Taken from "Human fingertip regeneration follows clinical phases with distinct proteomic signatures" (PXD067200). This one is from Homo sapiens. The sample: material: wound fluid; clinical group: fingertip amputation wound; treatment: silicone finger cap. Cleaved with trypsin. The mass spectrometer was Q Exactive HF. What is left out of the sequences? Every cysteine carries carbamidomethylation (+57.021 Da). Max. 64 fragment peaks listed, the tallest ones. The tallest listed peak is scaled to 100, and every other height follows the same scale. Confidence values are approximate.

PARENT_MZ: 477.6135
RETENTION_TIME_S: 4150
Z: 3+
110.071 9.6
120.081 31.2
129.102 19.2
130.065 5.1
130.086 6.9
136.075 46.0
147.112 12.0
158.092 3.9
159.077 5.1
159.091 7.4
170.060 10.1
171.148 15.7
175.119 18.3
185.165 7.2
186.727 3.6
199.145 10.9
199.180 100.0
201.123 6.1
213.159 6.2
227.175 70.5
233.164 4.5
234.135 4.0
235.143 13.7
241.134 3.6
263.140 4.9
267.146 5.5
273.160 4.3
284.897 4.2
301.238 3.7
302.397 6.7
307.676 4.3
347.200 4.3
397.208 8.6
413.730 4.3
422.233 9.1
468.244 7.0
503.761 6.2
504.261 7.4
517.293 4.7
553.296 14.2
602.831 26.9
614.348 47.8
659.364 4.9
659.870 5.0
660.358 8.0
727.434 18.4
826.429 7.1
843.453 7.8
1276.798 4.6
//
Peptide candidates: {"LLVVLLCCLATR": "almost certain, 98%"}
Modified residues: only the fixed ones; Formula: C63H115N17O16S2; Precursor error: +2.6 ppm; Explained intensity: 39%; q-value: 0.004; Source protein: Protein mab-21-like 4 (MAB21L4, Q08AI8); Species: Homo sapiens; Precursor neutral mass: 1429.819 Da
Peaks accounted for:
158.092 y1-NH3
175.119 y1
199.180 a2
227.175 b2
347.200 y3
503.761 y8^2
504.261 y8^2+i
553.296 y9^2
602.831 y10^2